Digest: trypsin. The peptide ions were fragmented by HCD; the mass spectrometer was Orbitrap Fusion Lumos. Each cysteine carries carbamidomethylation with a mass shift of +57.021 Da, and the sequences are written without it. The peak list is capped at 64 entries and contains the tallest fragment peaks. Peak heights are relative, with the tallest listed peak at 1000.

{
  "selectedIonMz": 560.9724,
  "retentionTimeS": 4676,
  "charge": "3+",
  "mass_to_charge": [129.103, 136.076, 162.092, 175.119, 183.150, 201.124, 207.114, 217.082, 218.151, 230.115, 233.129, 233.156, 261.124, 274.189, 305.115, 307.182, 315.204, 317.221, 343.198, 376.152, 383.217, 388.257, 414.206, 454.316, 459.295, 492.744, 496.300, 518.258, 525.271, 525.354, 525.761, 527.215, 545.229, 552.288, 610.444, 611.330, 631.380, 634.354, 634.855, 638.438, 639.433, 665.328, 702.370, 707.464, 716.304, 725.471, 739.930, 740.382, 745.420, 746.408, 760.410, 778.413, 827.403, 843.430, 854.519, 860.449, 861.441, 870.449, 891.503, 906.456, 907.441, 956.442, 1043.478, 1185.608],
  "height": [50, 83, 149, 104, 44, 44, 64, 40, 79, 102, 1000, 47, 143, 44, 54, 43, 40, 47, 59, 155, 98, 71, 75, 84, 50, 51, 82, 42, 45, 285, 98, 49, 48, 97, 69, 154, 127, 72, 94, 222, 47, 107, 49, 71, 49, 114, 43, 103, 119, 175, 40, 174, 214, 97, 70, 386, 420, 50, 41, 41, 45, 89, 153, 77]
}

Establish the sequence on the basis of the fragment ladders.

Taking the precursor at m/z 560.9724 with its charge of 3+, we get a neutral mass of 1679.895 Da.

y series, reading in from the C-terminus, initial value water plus a proton (19.018):
y1 175.119: +156.101 = R
y3 383.217: +208.098 = a gap consistent with A + H
y4 496.300: +113.083 = L/I
y5 611.330: +115.030 = D
y6 740.382: +129.052 = E
y7 827.403: +87.021 = S
y8 956.442: +129.039 = E
y9 1043.478: +87.036 = S
Step from the last y ion to MH+: 637.42 = a gap, not read here

b series | from N-terminus | start H+ (1.007):
b? 454.316: +453.309 = a gap, not read here
b? 525.354: +71.038 = A
b? 638.438: +113.084 = L/I
b? 725.471: +87.033 = S
b? 854.519: +129.048 = E
b? 1185.608: +331.089 = a gap, not read here

These singly charged ions give only part of the sequence: [453.309 Da]ALSESEDL[208.098 Da]R. Any L could be I.

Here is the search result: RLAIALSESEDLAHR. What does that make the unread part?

RLAI weighs 453.306, for the gap of 453.309.
AH weighs 208.096, for the gap of 208.098.
The whole peptide comes to 1679.895 Da, against 1679.895 measured.

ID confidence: 0.99
Ion assignments:
175.119  y1
383.217  y3
414.206  y7(2+)
454.316  b4
496.300  y4
525.354  b5
610.444  a6
611.330  y5
638.438  b6
707.464  b7-H2O
725.471  b7
740.382  y6
827.403  y7
854.519  b8
956.442  y8
1043.478  y9
1185.608  b11